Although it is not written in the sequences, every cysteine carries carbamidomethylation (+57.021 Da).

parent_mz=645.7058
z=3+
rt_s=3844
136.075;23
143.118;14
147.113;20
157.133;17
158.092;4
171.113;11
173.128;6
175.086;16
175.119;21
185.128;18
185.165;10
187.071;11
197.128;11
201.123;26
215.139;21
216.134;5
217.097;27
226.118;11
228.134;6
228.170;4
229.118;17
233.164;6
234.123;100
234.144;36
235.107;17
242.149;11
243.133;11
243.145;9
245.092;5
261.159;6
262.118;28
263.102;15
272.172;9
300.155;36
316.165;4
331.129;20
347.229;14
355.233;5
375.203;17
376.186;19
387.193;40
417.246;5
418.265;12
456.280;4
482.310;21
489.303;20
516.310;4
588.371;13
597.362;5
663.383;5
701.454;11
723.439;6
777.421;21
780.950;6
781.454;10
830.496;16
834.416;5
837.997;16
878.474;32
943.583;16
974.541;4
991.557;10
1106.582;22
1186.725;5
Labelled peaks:
* 147.113 = y1 +K
* 234.144 = y2 +S
* 347.229 = y3 +I
* 418.265 = y4 +A
* 489.303 = y5 +A
* 588.371 = y6 +V
* 701.454 = y7 +L
* 830.496 = y8 +E
* 943.583 = y9 +L
* 723.439 = y13²⁺
* 780.950 = y14²⁺ +D
* 262.118 = b2 +NF
* 375.203 = b3 +I
* 216.134 = y2-H2O
* 201.123 = y4-NH3²⁺
* 245.092 = b2-NH3
* 234.123 = a2
* 242.149 = internal-VAA
* 355.233 = internal-LVAA
* 376.186 = internal-FID
* 781.454 = y14²⁺ M+1
Putative IDs: {"NFIDFLNKLELVAAISK": "confident, 99%"}
Theoretical neutral mass: 1934.0877 Da; Bond coverage: 12 of 16; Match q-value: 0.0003; Precursor neutral mass: 1934.096 Da; Order not fixed by the main ion series: N1-F2, F5-K8

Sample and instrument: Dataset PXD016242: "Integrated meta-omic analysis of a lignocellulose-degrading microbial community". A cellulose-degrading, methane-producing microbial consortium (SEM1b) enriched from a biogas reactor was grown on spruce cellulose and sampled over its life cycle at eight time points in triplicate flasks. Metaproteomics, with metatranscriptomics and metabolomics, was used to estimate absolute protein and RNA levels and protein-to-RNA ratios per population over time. Sample conditions: organism: SEM1b microbial consortium (Ruminiclostridium thermocellum, Coprothermobacter proteolyticus, Methanothermobacter thermautotrophicus and others); material: cells from culture; medium: spruce cellulose medium; time: 13 h. Enzymatic digestion was performed using trypsin. Note that the data were acquired on Q Exactive with HCD fragmentation.